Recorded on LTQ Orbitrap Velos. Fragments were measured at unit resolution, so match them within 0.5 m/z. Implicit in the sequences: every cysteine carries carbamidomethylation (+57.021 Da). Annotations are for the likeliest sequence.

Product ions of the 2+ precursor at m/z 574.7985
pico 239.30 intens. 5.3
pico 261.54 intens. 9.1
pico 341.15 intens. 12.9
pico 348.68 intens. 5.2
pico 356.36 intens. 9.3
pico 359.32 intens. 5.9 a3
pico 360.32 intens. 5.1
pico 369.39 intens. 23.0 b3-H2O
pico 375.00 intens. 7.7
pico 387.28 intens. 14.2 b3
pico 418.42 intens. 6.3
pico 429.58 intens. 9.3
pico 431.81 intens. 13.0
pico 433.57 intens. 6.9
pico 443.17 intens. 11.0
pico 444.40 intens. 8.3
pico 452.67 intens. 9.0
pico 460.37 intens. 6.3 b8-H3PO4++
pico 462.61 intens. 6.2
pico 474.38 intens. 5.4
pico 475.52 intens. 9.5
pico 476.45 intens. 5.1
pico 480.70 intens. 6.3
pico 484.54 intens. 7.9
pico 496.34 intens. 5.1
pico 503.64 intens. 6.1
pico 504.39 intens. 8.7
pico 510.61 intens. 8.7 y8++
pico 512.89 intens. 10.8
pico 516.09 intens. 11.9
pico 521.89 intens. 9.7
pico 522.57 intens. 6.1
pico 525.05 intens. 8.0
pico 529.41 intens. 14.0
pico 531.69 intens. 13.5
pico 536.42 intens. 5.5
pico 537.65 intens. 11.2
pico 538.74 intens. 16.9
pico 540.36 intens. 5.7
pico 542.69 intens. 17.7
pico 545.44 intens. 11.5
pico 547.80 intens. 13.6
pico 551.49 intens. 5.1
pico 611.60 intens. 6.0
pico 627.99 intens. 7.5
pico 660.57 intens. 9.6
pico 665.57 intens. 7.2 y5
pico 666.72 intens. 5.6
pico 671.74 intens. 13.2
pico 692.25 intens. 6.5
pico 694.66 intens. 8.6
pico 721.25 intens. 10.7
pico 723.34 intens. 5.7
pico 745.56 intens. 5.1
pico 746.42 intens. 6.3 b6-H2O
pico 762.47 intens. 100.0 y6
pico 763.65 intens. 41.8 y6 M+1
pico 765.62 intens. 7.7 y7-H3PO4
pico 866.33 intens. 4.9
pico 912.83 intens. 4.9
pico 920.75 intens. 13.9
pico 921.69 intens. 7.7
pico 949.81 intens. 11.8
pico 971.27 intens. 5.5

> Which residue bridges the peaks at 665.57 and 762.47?
Subtraction gives 96.90, which matches the residue mass of proline (P) (97.05).

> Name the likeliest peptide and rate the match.
ERTPLS[Phospho]RPL (0.90) or ERT[Phospho]PLSRPL (0.05)
The peaks do not settle the modification site.

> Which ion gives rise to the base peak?
At m/z 762.47 the ion is y6, which denotes the last 6 residues (PLSRPL), charge 1+.

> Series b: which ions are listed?
b3.

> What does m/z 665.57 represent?
Ion y5 is the peak at m/z 665.57: the last 5 residues (LSRPL), charge 1+.